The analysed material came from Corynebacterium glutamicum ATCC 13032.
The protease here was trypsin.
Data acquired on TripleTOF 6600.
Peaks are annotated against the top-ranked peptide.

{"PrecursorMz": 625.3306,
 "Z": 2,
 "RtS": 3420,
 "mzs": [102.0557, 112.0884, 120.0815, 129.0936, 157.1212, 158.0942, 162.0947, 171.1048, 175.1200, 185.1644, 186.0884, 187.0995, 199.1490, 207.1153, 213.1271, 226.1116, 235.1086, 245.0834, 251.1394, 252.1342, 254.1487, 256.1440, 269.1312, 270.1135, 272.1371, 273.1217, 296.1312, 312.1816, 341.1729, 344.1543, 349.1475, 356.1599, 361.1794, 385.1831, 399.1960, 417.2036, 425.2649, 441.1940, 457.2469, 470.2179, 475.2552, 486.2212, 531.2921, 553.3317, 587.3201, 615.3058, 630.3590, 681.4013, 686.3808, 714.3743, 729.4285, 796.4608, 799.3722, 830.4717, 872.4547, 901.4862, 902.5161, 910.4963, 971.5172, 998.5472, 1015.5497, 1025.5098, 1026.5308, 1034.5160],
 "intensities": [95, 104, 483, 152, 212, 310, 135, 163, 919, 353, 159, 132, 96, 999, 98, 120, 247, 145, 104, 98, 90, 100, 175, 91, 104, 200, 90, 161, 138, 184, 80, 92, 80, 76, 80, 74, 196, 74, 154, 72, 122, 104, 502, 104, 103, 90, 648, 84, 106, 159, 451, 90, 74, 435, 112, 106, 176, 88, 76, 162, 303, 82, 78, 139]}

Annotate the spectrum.
ion	m/z
immonium R-NH3	112.0884
immonium F	120.0815
y1-NH3	158.0942
y1	175.1200
NA internal	186.0884
a2	207.1153
b2	235.1086
y2-H2O	272.1371
y2-NH3	273.1217
y3-NH3	344.1543
b3	349.1475
y3	361.1794
y4-NH3	457.2469
y5	531.2921
y6	630.3590
y7	729.4285
y8	830.4717
b9-NH3	872.4547
y10	1015.5497

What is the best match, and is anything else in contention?
#1 SFNATVVGLADR (almost certain)

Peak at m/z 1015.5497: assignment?
Peak m/z 1015.5497 -> y10: the last 10 residues (NATVVGLADR), charge 1+.